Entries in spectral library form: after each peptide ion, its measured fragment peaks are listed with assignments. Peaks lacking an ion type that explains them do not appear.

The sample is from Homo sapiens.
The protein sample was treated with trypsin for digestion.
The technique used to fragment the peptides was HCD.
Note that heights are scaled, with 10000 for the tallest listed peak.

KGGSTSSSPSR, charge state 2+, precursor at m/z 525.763
922.420 / 10000 y10
865.399 / 2825 y9
721.347 / 1714 y7
517.250 / 1455 parent-NH3++
620.298 / 1444 y6
516.756 / 1155 parent-H2O++
533.267 / 1021 y5
175.119 / 904 y1
342.177 / 865 y3-NH3
904.410 / 824 y10-H2O
808.380 / 785 y8
359.202 / 699 y3
186.124 / 593 b2
169.097 / 572 b2-NH3
446.236 / 404 y4
692.324 / 374 b8
168.113 / 301 b2-H2O
243.145 / 299 b3
312.165 / 280 b4-H2O
185.092 / 241 internal SP
500.245 / 227 b6-H2O
429.209 / 177 y4-NH3
226.118 / 173 b3-NH3
847.390 / 168 y9-H2O
703.335 / 150 y7-H2O
Match probability: 0.99

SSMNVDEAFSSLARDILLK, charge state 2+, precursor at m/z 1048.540
147.113 / 10000 y1
260.197 / 9464 y2
1577.854 / 7347 y14
129.102 / 6816 y1-H2O
420.154 / 6729 b4
1262.749 / 6450 y11
519.225 / 6324 b5
373.282 / 6220 y3
1115.683 / 6127 y10
1040.034 / 5695 parent-NH3++
1333.791 / 5325 y12
130.086 / 5197 y1-NH3
104.053 / 4997 imm. M
486.365 / 4929 y4
120.081 / 4453 imm. F
246.091 / 4442 internal MN
1462.832 / 4185 y13
1610.710 / 3206 b15
1028.654 / 3181 y9
732.423 / 3132 y13++ isotope
961.501 / 3099 y17++
828.529 / 3014 y7
731.919 / 2998 y13++
1039.523 / 2992 parent-H2O++
1836.895 / 2858 b17
1724.788 / 2728 b16 isotope
805.858 / 2709 b15++
895.989 / 2627 y16++
288.101 / 2593 b3-H2O
634.248 / 2523 b6
502.196 / 2430 b5-NH3
1723.788 / 2367 b16
834.323 / 2188 b8
491.229 / 2147 a5
757.494 / 1882 y6
1676.934 / 1882 y15
214.119 / 1875 internal NV
862.408 / 1796 b16++
242.187 / 1653 y2-H2O
186.125 / 1537 internal NV-CO
201.124 / 1489 internal SL
199.181 / 1463 internal IL-CO
501.219 / 1415 b5-H2O
1949.937 / 1375 b18
838.966 / 1365 y15++
306.112 / 1351 b3
175.072 / 1312 b2
229.120 / 1238 internal DI
918.952 / 1215 b17++
227.177 / 1134 internal IL
941.611 / 1129 y8
975.492 / 1121 b18++
329.146 / 1096 internal NVD
763.300 / 1068 b7
392.164 / 1050 a4
403.130 / 1032 b4-NH3
981.404 / 1005 b9
201.088 / 992 internal EA
Match probability: 0.99